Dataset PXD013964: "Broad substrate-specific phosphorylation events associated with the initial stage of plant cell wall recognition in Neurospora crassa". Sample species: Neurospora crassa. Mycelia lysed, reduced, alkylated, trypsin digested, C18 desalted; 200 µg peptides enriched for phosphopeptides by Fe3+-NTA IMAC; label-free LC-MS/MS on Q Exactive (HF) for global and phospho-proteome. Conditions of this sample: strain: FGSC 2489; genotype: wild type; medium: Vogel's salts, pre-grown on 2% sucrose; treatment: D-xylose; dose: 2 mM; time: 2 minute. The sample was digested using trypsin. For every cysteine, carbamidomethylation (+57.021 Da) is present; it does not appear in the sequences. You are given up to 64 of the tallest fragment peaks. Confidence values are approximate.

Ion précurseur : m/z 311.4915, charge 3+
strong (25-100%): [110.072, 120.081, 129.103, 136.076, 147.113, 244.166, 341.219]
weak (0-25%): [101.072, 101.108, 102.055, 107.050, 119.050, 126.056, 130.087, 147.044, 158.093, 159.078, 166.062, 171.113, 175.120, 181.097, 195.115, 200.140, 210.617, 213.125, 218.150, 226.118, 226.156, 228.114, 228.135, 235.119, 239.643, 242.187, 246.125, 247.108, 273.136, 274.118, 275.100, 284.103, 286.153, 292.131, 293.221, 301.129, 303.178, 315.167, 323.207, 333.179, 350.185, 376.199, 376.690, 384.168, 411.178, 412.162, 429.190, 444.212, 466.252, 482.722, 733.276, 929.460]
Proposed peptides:
1. YQYHPPK	very high
Mods: none | Chemical formula: C45H61N11O11 | Monoisotopic mass: 931.4552 Da | Intensity explained: 67% | Bonds covered: 5 of 6 | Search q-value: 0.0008 | From protein: Large ribosomal subunit protein uL5m (mrpl7, Q1K6P0) | Protein positions: 87-93 | Residues the ladder does not order: Y1-Q2
Ions assigned: y(1) = 147.113, y(2) = 244.166, y(3) = 341.219, y(3)(2+) = 171.113, y(4)(2+) = 239.643, b(2) = 292.131, y(1)-18 = 129.103, y(1)-17 = 130.087, y(2)-18 = 226.156, y(3)-18 = 323.207, y(6)-17(2+) = 376.690, b(2)-18 = 274.118, b(2)-17 = 275.100, int(PP) = 195.115, int(HP) = 235.119, int(YH-28) = 273.136, int(YH) = 301.129, int(QYH) = 429.190, imm. Q = 101.072, imm. K = 101.108, imm. H = 110.072, imm. Y = 136.076